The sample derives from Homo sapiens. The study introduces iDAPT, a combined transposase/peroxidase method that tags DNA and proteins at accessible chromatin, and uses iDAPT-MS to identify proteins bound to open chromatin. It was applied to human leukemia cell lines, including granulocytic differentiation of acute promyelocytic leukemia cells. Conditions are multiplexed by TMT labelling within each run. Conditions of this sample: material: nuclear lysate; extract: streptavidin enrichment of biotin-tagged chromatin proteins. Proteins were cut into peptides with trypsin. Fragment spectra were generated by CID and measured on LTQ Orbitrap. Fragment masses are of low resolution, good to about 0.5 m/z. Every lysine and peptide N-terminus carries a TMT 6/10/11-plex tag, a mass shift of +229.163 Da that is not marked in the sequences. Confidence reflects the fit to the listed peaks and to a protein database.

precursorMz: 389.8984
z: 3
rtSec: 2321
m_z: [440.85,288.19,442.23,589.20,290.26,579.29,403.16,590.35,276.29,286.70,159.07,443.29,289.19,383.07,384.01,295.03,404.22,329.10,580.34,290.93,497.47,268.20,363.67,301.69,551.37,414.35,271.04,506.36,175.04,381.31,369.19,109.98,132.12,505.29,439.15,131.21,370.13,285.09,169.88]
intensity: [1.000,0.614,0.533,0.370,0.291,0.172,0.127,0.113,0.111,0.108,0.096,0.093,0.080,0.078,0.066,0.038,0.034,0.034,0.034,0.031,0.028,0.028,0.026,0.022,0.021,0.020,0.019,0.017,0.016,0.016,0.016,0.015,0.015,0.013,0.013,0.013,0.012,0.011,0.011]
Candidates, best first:
#1 VLHWDLR, 99%
Molecular formula: C52[13C]4H87N14[15N]O12; Mass error: -2.5 ppm; Explained intensity: 85%; Cleavages seen: 6 of 6; Protein: Matrix remodeling-associated protein 8 (MXRA8, Q9BRK3); Location: 72-78; Species: Homo sapiens; Order taken from the database: none
What each peak is: 288.19 y2; 403.16 y3; 589.20 y4; 295.03 y4^2+; 363.67 y5^2+; 329.10 b1; 442.23 b2; 579.29 b3; 290.26 b3^2+; 383.07 b4^2+; 440.85 b5^2+; 497.47 b6^2+; 551.37 a3; 159.07 imm. W; 404.22 y3 iso1; 443.29 b2 iso1; 580.34 b3 iso1; 590.35 y4 iso1